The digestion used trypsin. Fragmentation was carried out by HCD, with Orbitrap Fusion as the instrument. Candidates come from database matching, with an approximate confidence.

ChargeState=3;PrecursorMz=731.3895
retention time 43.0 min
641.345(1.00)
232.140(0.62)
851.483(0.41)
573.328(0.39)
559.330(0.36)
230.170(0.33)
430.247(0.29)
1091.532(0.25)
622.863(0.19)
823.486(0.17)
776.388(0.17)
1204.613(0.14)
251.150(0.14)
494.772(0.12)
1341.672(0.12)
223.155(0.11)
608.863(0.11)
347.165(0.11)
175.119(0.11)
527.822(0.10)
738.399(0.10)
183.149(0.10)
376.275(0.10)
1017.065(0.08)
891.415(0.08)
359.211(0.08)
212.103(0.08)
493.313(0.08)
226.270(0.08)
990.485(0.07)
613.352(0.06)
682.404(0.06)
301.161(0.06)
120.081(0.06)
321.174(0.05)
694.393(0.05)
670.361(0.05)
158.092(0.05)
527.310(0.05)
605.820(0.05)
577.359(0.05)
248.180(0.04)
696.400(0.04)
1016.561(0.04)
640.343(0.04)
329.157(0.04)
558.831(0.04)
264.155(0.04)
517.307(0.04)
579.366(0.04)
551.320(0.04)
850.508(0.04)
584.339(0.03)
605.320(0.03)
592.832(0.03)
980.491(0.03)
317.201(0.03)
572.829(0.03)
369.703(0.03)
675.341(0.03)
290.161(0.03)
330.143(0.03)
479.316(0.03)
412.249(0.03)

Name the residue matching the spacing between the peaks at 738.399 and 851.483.
The match is leucine or isoleucine (L/I): gap 113.084, residue mass 113.084.

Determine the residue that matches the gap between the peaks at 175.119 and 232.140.
Observed difference: 57.021. Matching residue: glycine (G). Residue mass: 57.021.

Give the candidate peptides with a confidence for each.
[+229.1629]-EAPNPIHLTVDTSLQN[+0.9840]GR - 99%

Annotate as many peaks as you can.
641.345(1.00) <b4>
232.140(0.62) <y2>
851.483(0.41) <b6>
573.328(0.39) <none>
559.330(0.36) <none>
230.170(0.33) <intact tag>
430.247(0.29) <b2>
1091.532(0.25) <y10>
622.863(0.19) <none>
823.486(0.17) <a6>
776.388(0.17) <y7>
1204.613(0.14) <y11>
251.150(0.14) <int. IH>
494.772(0.12) <b7²⁺>
1341.672(0.12) <y12>
223.155(0.11) <int. IH-CO>
608.863(0.11) <none>
347.165(0.11) <y3>
175.119(0.11) <y1>
527.822(0.10) <none>
738.399(0.10) <b5>
183.149(0.10) <none>
376.275(0.10) <none>
1017.065(0.08) <none>
891.415(0.08) <y8>
359.211(0.08) <b1>
212.103(0.08) <int. PN>
493.313(0.08) <none>
226.270(0.08) <none>
990.485(0.07) <y9>
613.352(0.06) <a4>
682.404(0.06) <none>
301.161(0.06) <none>
120.081(0.06) <none>
321.174(0.05) <none>
694.393(0.05) <none>
670.361(0.05) <none>
158.092(0.05) <y1-NH3>
527.310(0.05) <none>
605.820(0.05) <none>
577.359(0.05) <none>
248.180(0.04) <none>
696.400(0.04) <none>
1016.561(0.04) <none>
640.343(0.04) <none>
329.157(0.04) <y3-H2O>
558.831(0.04) <none>
264.155(0.04) <none>
517.307(0.04) <none>
579.366(0.04) <none>
551.320(0.04) <b8²⁺>
850.508(0.04) <none>
584.339(0.03) <none>
605.320(0.03) <none>
592.832(0.03) <b9-H2O²⁺>
980.491(0.03) <none>
317.201(0.03) <none>
572.829(0.03) <none>
369.703(0.03) <none>
675.341(0.03) <y6>
290.161(0.03) <none>
330.143(0.03) <y3-NH3>
479.316(0.03) <none>
412.249(0.03) <none>

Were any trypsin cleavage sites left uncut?
Zero.

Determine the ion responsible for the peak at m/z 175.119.
Peak m/z 175.119 -> y1: the last residue (R), charge 1+.

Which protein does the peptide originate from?
Eukaryotic translation initiation factor 3 subunit F (EIF3F, O00303), residues 193 to 210.